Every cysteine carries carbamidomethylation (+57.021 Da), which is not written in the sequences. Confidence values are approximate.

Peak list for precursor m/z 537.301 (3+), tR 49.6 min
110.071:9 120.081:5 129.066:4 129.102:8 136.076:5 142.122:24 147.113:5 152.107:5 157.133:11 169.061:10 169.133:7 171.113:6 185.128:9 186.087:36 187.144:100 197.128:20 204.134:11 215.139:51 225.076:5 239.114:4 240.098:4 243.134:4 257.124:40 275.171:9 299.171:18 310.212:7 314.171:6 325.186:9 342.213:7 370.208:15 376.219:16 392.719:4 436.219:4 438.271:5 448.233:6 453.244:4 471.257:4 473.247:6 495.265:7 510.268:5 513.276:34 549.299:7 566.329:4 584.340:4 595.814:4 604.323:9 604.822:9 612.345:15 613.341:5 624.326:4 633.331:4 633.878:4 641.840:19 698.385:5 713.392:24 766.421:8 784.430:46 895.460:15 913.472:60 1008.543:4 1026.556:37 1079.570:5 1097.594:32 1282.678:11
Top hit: ITIGQALEATVHTAGK
Conf.: almost certain
Next best: none in contention
Elemental formula: C70H120N20O23
Monoisotopic mass: 1608.8835 Da
Cleavages seen: 13 of 15
Measured neutral mass: 1608.881 Da
Labelled peaks: imm(H) at 110.071, int AG at 129.066, y1-18 at 129.102, y1 at 147.113, int AL-28 at 157.133, int IG at 171.113, int AL at 185.128, int GQ at 186.087, a2 at 187.144, b2-18 at 197.128, y2 at 204.134, b2 at 215.139, int HT at 239.114, int LE at 243.134, int GQA at 257.124, y3 at 275.171, int IGQ at 299.171, b3-18 at 310.212, int ALE at 314.171, int IGQA at 370.208, y4 at 376.219, y8^2 at 392.719, y9-18^2 at 448.233, y5-18 at 495.265, y5 at 513.276, y11^2 at 549.299, b6-18 at 566.329, b6 at 584.340, y12-18^2 at 604.323, y12-17^2 at 604.822, y6 at 612.345, y13-17^2 at 633.331, y13^2 at 641.840, y14^2 at 698.385, y7 at 713.392, y8-18 at 766.421, y8 at 784.430, y9-18 at 895.460, y9 at 913.472, y10-18 at 1008.543, y10 at 1026.556, y11 at 1097.594, y13 at 1282.678

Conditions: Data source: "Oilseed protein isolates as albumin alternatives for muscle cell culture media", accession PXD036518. Conditions of this sample: organism: Brassica napus; material: rapeseed protein isolate; extract: alkaline extraction, acid precipitation, soluble at pH 7.2, ultrafiltration 3 kDa. The enzyme used for digestion was trypsin. Mass spectrometer Orbitrap Exploris 480, fragmentation HCD.